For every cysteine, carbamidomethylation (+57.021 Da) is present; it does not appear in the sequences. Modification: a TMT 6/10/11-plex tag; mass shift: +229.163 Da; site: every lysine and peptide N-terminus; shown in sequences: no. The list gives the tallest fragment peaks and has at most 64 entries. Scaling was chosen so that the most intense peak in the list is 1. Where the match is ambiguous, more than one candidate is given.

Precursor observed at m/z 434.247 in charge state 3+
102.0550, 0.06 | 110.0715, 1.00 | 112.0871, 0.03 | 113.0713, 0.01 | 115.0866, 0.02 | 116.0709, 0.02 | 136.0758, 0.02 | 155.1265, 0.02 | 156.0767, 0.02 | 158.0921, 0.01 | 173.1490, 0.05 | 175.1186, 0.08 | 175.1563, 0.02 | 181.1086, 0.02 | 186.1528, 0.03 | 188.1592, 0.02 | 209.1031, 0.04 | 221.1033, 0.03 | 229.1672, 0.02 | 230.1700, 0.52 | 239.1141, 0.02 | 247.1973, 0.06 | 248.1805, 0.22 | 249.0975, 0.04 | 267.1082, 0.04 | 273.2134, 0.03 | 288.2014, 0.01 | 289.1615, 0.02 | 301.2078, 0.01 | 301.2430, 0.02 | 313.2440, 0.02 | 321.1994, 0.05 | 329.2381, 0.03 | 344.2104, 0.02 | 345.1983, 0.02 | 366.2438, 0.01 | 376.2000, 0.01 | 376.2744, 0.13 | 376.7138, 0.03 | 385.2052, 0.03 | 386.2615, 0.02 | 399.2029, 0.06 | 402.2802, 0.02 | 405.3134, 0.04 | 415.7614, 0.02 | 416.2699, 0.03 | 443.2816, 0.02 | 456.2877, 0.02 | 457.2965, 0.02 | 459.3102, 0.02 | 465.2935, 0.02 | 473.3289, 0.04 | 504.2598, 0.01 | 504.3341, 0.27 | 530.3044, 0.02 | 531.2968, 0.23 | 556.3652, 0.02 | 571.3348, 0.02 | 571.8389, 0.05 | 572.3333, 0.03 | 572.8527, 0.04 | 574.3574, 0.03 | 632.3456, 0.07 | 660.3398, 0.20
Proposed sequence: VSDEHAGK (confidence 0.98)
Mods: only the fixed ones
Molecular formula: C50[13C]8H95N13[15N]2O18
Monoisotopic mass: 1299.7189 Da
Explained intensity: 68%
From protein: Fc gamma binding protein (FCGBP, A0A3Q2I7S8)
Residues the ladder does not order: A6-G7
Identified fragments:
102.0550, 0.06 "Imm-E" | 110.0715, 1.00 "Imm-H" | 112.0871, 0.03 "n/a" | 113.0713, 0.01 "n/a" | 115.0866, 0.02 "n/a" | 116.0709, 0.02 "n/a" | 136.0758, 0.02 "n/a" | 155.1265, 0.02 "n/a" | 156.0767, 0.02 "n/a" | 158.0921, 0.01 "n/a" | 173.1490, 0.05 "n/a" | 175.1186, 0.08 "n/a" | 175.1563, 0.02 "n/a" | 181.1086, 0.02 "internal-HA-CO" | 186.1528, 0.03 "n/a" | 188.1592, 0.02 "n/a" | 209.1031, 0.04 "internal-HA" | 221.1033, 0.03 "n/a" | 229.1672, 0.02 "n/a" | 230.1700, 0.52 "tag ion" | 239.1141, 0.02 "internal-EH-CO" | 247.1973, 0.06 "n/a" | 248.1805, 0.22 "n/a" | 249.0975, 0.04 "internal-EH-H2O" | 267.1082, 0.04 "internal-EH" | 273.2134, 0.03 "n/a" | 288.2014, 0.01 "n/a" | 289.1615, 0.02 "n/a" | 301.2078, 0.01 "n/a" | 301.2430, 0.02 "a1" | 313.2440, 0.02 "n/a" | 321.1994, 0.05 "y4++" | 329.2381, 0.03 "b1" | 344.2104, 0.02 "n/a" | 345.1983, 0.02 "n/a" | 366.2438, 0.01 "n/a" | 376.2000, 0.01 "n/a" | 376.2744, 0.13 "y1" | 376.7138, 0.03 "y5-H2O++" | 385.2052, 0.03 "n/a" | 386.2615, 0.02 "n/a" | 399.2029, 0.06 "b5++" | 402.2802, 0.02 "n/a" | 405.3134, 0.04 "n/a" | 415.7614, 0.02 "n/a" | 416.2699, 0.03 "b2" | 443.2816, 0.02 "n/a" | 456.2877, 0.02 "n/a" | 457.2965, 0.02 "n/a" | 459.3102, 0.02 "n/a" | 465.2935, 0.02 "n/a" | 473.3289, 0.04 "n/a" | 504.2598, 0.01 "n/a" | 504.3341, 0.27 "y3" | 530.3044, 0.02 "n/a" | 531.2968, 0.23 "b3" | 556.3652, 0.02 "n/a" | 571.3348, 0.02 "n/a" | 571.8389, 0.05 "n/a" | 572.3333, 0.03 "n/a" | 572.8527, 0.04 "n/a" | 574.3574, 0.03 "n/a" | 632.3456, 0.07 "a4" | 660.3398, 0.20 "b4"

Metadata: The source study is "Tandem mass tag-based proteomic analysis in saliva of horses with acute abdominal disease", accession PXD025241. Species: Equus caballus. Conditions of this sample: material: saliva; mixed conditions: acute abdominal disease and healthy horses with pooled internal standard. The peptides result from digestion with trypsin. Tandem mass spectra were obtained on Q Exactive Plus.